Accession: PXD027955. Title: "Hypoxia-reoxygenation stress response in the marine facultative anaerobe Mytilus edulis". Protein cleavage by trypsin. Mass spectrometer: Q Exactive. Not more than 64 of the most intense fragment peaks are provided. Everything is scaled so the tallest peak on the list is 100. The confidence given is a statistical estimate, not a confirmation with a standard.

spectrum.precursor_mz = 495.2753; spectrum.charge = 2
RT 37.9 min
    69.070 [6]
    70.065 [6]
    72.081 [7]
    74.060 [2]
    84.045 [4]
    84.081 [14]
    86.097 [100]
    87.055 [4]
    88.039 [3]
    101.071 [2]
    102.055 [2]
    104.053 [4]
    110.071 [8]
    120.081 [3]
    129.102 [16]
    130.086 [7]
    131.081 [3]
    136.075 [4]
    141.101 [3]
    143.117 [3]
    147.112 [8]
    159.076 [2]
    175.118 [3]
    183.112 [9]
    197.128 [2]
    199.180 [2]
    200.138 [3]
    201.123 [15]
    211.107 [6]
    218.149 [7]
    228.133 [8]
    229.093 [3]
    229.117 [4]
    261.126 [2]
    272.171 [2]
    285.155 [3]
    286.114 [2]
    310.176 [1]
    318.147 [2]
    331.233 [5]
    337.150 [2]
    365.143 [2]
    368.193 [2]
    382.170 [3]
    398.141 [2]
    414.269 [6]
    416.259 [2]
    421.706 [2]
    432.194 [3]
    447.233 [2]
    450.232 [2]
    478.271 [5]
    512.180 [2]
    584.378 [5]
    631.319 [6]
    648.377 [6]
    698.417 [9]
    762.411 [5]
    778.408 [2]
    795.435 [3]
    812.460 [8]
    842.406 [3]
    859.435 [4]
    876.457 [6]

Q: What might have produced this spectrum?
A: INNGLM[Oxidation]IAK (0.99)

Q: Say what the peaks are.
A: 84.081 [immonium K-NH3]; 86.097 [immonium L/I]; 87.055 [immonium N]; 104.053 [immonium M]; 129.102 [y1-H2O]; 130.086 [y1-NH3]; 147.112 [y1]; 200.138 [a2]; 201.123 [y2-NH3]; 211.107 [b2-NH3]; 218.149 [y2]; 228.133 [b2]; 229.093 [int(NN)]; 261.126 [int(LM[Oxidation])]; 285.155 [int(NGL)]; 286.114 [int(NNG)]; 318.147 [int(GLM[Oxidation])]; 331.233 [y3]; 382.170 [b4-NH3]; 414.269 [y4-CH4SO]; 478.271 [y4]; 584.378 [y6-CH4SO]; 648.377 [y6]; 698.417 [y7-CH4SO]; 762.411 [y7]; 812.460 [y8-CH4SO]; 859.435 [y8-NH3]; 876.457 [y8]